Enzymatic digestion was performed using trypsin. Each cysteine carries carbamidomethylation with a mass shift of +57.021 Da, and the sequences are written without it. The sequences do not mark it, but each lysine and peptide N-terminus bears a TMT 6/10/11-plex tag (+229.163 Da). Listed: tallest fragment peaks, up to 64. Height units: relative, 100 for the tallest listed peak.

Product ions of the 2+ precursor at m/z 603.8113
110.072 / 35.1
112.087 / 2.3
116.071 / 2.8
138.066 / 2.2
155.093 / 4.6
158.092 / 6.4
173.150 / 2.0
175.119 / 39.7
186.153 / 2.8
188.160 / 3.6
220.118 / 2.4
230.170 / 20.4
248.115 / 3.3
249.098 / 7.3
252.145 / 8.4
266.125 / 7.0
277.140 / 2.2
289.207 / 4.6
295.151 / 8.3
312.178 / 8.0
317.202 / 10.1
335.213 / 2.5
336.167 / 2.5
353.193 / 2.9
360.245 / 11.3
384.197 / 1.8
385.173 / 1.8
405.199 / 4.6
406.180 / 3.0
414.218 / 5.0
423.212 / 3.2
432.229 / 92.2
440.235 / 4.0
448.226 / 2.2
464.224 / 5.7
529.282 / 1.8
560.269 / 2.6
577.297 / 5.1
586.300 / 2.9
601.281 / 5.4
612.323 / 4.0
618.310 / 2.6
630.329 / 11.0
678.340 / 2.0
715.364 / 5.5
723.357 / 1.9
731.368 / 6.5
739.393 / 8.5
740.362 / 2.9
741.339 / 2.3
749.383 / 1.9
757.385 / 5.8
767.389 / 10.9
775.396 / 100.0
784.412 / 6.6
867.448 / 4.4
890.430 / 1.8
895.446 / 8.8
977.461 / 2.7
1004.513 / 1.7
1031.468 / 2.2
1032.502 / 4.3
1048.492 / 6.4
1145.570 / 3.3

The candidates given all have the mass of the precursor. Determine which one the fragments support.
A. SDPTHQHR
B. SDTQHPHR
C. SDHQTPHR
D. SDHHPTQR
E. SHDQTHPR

SDPTHQHR, labeled A.

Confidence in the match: 99%
Peak annotations:
ion	m/z
y1+	175.119
y2+	312.178
y3+	440.235
y4+	577.297
y5+	678.340
y6+	775.396
y7+	890.430
b1+	317.202
b2+	432.229
b3+	529.282
b4+	630.329
b5+	767.389
b5++	384.197
b6+	895.446
b6++	448.226
b7+	1032.502
y1-NH3+	158.092
y2-NH3+	295.151
y3-NH3+	423.212
y4-NH3+	560.269
y6-H2O+	757.385
b2-H2O+	414.218
b4-H2O+	612.323
b5-H2O+	749.383
a1+	289.207
a5+	739.393
a6+	867.448
a7+	1004.513
internal HQ	266.125
internal PTH	336.167
internal PTHQ	464.224
internal PTHQH	601.281
imm(H)	110.072
imm(R-NH3)	112.087
intact tag	230.170